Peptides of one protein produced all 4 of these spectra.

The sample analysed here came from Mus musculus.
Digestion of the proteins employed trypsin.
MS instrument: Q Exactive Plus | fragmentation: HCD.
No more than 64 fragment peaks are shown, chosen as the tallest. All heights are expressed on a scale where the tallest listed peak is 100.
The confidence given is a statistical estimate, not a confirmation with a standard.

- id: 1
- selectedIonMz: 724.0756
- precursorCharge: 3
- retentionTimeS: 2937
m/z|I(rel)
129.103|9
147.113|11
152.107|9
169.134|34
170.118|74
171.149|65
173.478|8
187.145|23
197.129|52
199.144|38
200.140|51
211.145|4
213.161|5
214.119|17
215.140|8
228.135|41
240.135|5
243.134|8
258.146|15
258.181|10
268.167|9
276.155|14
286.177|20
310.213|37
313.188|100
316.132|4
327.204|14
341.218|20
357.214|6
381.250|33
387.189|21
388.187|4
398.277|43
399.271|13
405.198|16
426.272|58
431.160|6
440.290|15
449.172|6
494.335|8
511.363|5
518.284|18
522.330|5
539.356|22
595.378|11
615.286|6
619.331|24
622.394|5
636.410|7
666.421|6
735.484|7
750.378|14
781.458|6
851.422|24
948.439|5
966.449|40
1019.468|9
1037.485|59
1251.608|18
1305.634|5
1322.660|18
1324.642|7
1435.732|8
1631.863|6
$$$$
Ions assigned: 147.11 (y1); 276.16 (y2); 405.20 (y3); 518.28 (y4); 619.33 (y5); 750.38 (y6); 851.42 (y7); 966.45 (y8); 1037.49 (y9); 1251.61 (y10); 1322.66 (y11); 1435.73 (y12); 1631.86 (y14); 199.14 (b2); 313.19 (b3); 426.27 (b4); 539.36 (b5); 636.41 (b6); 735.48 (b7); 129.10 (y1-18); 258.15 (y2-18); 387.19 (y3-18); 948.44 (y8-18); 1019.47 (y9-18); 1305.63 (y11-17); 522.33 (b5-17); 171.15 (a2); 398.28 (a4); 511.36 (a5); 169.13 (internal-PV-28); 187.15 (internal-TL-28); 197.13 (internal-PV); 200.14 (internal-NI-28); 211.15 (internal-IP); 213.16 (internal-VI); 214.12 (internal-VN); 215.14 (internal-TL); 228.14 (internal-NI); 243.13 (internal-LE); 258.18 (internal-AK[hydroxyisobutyryl]-28); 286.18 (internal-AK[hydroxyisobutyryl]); 310.21 (internal-IPV); 327.20 (internal-VNI); 341.22 (internal-NII); 357.21 (internal-AK[hydroxyisobutyryl]A); 381.25 (internal-PVIA); 440.29 (internal-VNII); 449.17 (internal-DTMT); 666.42 (internal-PVIAK[hydroxyisobutyryl]A)
Top candidate: VVNIIPVIAK[hydroxyisobutyryl]ADTMTLEEK 90%

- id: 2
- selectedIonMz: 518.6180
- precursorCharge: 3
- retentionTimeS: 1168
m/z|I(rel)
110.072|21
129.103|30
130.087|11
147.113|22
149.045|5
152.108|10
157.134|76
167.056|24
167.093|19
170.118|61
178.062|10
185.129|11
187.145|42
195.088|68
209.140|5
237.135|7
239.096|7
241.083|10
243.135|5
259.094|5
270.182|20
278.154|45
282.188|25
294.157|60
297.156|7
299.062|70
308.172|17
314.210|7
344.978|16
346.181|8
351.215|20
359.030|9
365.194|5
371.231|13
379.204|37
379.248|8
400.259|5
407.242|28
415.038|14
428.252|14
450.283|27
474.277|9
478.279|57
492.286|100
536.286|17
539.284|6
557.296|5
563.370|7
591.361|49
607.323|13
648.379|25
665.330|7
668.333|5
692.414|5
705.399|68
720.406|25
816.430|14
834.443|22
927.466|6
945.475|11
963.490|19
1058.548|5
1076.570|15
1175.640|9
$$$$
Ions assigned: 147.11 (y1); 278.15 (y2); 492.29 (y3); 648.38 (y5); 705.40 (y6); 834.44 (y7); 1076.57 (y9); 1175.64 (y10); 185.13 (b2); 478.28 (b5); 591.36 (b6); 720.41 (b7); 963.49 (b10); 129.10 (y1-18); 130.09 (y1-17); 474.28 (y3-18); 816.43 (y7-18); 945.48 (b10-18); 157.13 (a2); 450.28 (a5); 563.37 (a6); 692.41 (a7); 167.09 (internal-GH-28); 195.09 (internal-GH); 209.14 (internal-HV-28); 237.14 (internal-HV); 241.08 (internal-EE-18); 243.14 (internal-IE); 259.09 (internal-EE); 294.16 (internal-GHV); 308.17 (internal-IGH); 314.21 (internal-VK[hydroxyisobutyryl]); 346.18 (internal-K[hydroxyisobutyryl]M); 371.23 (internal-GVK[hydroxyisobutyryl]); 407.24 (internal-IGHV); 428.25 (internal-GGVK[hydroxyisobutyryl]); 110.07 (imm. H)
Top candidate: AIGHVIEEGGVK[hydroxyisobutyryl]MK 90%

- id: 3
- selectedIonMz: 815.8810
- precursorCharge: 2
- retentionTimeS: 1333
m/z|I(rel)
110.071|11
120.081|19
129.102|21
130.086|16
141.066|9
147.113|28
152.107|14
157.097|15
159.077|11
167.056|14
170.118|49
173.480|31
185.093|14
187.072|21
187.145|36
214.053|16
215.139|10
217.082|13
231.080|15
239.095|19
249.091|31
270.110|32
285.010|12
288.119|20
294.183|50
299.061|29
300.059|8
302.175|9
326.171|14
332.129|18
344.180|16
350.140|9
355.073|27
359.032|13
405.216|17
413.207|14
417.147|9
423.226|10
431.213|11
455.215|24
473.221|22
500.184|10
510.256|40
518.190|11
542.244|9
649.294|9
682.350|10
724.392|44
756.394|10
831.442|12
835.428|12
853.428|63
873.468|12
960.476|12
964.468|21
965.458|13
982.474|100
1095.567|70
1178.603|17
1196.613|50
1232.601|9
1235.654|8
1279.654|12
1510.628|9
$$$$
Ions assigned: 147.11 (y1); 294.18 (y2); 423.23 (y3); 510.26 (y4); 724.39 (y5); 853.43 (y6); 982.47 (y7); 1095.57 (y8); 1196.61 (y9); 187.07 (b2); 288.12 (b3); 649.29 (b6); 129.10 (y1-18); 130.09 (y1-17); 405.22 (y3-18); 835.43 (y6-18); 964.47 (y7-18); 965.46 (y7-17); 1178.60 (y9-18); 1279.65 (y10-64); 270.11 (b3-18); 417.15 (b4-18); 518.19 (b5-18); 159.08 (a2); 187.15 (internal-TL-28); 215.14 (internal-TL); 217.08 (internal-DT); 231.08 (internal-TM[Oxidation]-18); 249.09 (internal-TM[Oxidation]); 332.13 (internal-TM[Oxidation]T-18); 350.14 (internal-TM[Oxidation]T); 413.21 (internal-EK[hydroxyisobutyryl]S-18); 431.21 (internal-EK[hydroxyisobutyryl]S); 120.08 (imm. F)
Top candidate: ADTM[Oxidation]TLEEK[hydroxyisobutyryl]SEFK 90%

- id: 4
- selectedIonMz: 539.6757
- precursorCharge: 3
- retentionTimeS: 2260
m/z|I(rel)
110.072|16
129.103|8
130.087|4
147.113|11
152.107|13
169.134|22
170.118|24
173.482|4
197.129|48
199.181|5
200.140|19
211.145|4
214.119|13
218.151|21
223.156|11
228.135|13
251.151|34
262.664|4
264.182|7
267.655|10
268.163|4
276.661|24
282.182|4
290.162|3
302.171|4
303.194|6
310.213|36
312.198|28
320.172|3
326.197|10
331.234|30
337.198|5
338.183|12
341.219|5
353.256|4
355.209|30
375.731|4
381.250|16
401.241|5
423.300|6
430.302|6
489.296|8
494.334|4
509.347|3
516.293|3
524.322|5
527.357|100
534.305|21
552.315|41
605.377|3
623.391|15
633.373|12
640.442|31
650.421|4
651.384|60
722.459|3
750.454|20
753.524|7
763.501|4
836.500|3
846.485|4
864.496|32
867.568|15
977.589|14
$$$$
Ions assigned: 147.11 (y1); 218.15 (y2); 331.23 (y3); 430.30 (y4); 527.36 (y5); 264.18 (y5^2+); 640.44 (y6); 753.52 (y7); 867.57 (y8); 251.15 (b2); 338.18 (b3); 552.32 (b4); 276.66 (b4^2+); 651.38 (b5); 326.20 (b5^2+); 750.45 (b6); 375.73 (b6^2+); 864.50 (b7); 977.59 (b8); 489.30 (b8^2+); 129.10 (y1-18); 130.09 (y1-17); 200.14 (y2-18); 320.17 (b3-18); 534.31 (b4-18); 267.66 (b4-18^2+); 633.37 (b5-18); 846.49 (b7-18); 223.16 (a2); 524.32 (a4); 623.39 (a5); 722.46 (a6); 836.50 (a7); 169.13 (internal-PV-28); 197.13 (internal-PV); 211.15 (internal-IP); 214.12 (internal-VN); 228.14 (internal-NI); 302.17 (internal-SK[hydroxyisobutyryl]); 310.21 (internal-IPV); 341.22 (internal-NII); 381.25 (internal-PVIA); 401.24 (internal-SK[hydroxyisobutyryl]V); 423.30 (internal-IIPV); 110.07 (imm. H)
Top candidate: HLSK[hydroxyisobutyryl]VVNIIPVIAK 90%

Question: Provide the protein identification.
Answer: Neuronal-specific septin-3 (Septin3, Q9Z1S5).

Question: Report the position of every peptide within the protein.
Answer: AIGHVIEEGGVKMK (107-120), HLSKVVNIIPVIAK (195-208), VVNIIPVIAKADTMTLEEK (199-217), ADTMTLEEKSEFK (209-221).

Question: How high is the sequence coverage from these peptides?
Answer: 41/350 residues (12%).